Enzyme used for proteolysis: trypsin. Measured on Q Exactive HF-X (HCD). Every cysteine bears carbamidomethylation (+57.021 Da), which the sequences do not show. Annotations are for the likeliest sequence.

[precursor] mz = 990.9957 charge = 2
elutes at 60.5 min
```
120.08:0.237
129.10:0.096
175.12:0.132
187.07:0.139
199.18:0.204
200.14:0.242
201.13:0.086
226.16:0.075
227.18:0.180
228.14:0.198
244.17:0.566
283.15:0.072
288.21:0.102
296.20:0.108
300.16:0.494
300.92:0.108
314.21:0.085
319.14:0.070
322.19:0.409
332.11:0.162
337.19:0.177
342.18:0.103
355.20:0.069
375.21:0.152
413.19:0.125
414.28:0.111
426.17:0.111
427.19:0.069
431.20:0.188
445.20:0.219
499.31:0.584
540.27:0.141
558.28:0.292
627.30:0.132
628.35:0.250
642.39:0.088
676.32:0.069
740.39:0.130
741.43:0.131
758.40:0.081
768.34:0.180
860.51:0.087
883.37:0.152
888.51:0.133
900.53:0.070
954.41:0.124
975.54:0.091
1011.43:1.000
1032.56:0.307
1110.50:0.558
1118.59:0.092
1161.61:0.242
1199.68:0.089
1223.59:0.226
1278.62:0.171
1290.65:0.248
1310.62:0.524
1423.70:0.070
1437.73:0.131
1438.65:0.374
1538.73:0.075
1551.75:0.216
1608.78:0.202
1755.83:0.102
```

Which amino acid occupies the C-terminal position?
Arginine, i.e. R.

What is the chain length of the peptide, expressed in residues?
A total of 18 residues.

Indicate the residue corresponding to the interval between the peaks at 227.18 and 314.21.
Between the peaks lies a gap of 87.03, matching serine (S), for which the residue mass is 87.03.

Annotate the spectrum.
{"y9": 1011.43, "y10": 1110.50, "y12": 1310.62, "y2": 322.19, "b5": 558.28, "immonium F": 120.08, "y11": 1223.59, "internal-LSED": 445.20, "a2": 199.18, "internal-VGA": 228.14, "y6": 768.34, "b2": 227.18, "internal-SED": 332.11, "y7": 883.37, "b5-H2O": 540.27, "y1": 175.12, "b7-H2O": 740.39, "y8": 954.41, "b3-H2O": 296.20, "b3": 314.21, "b7": 758.40, "y14": 1538.73, "y13": 1423.70}

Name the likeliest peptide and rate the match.
ILSEDISLVGADAMEDFR
Conf.: 99%

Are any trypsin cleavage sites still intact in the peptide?
No, none.